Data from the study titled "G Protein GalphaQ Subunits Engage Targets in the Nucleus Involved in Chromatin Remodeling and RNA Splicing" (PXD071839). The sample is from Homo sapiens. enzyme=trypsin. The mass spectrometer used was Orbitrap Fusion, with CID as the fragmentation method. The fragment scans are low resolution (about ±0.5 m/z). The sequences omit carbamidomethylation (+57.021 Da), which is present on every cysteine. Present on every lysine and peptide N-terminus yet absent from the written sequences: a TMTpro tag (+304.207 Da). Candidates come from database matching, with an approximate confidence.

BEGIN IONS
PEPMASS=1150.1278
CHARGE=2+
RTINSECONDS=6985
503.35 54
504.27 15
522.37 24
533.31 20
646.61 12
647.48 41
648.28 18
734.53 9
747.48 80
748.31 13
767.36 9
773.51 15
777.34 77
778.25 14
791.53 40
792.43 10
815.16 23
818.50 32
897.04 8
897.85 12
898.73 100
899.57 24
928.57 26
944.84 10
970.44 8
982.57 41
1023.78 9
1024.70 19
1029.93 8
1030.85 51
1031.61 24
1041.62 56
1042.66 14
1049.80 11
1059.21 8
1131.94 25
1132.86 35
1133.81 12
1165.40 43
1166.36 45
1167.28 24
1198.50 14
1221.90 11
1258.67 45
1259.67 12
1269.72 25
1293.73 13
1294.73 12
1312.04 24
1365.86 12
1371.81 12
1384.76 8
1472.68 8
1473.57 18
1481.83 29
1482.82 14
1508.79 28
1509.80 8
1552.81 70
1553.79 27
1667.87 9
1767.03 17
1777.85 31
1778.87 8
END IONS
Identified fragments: {"y2": 522.37, "b2": 533.31, "y4": 734.53, "b4": 747.48, "b4 M+1": 748.31, "y5-H2O": 773.51, "y12++": 777.34, "y5": 791.53, "y5 M+1": 792.43, "b5": 818.50, "y6": 928.57, "y7": 1041.62, "y7 M+1": 1042.66, "b9": 1258.67, "b9 M+1": 1259.67, "y9": 1269.72, "b10": 1371.81, "y10": 1384.76, "y11": 1481.83, "y11 M+1": 1482.82, "b11": 1508.79, "b11 M+1": 1509.80, "y12": 1552.81, "y12 M+1": 1553.79, "y13": 1667.87, "y14": 1767.03, "b14": 1777.85, "b14 M+1": 1778.87}
Rank 1: IDVDAPDIDIHGPDAK - 99%
PTMs: only the fixed ones
Theoretical neutral mass: 2298.2353 Da
Source protein: Neuroblast differentiation-associated protein AHNAK (AHNAK, Q09666)
Position in protein: 3260-3275
Protein's organism: Homo sapiens
Order not shown by the fragments: I1-D2, I8-D9, P13-D14, A15-K16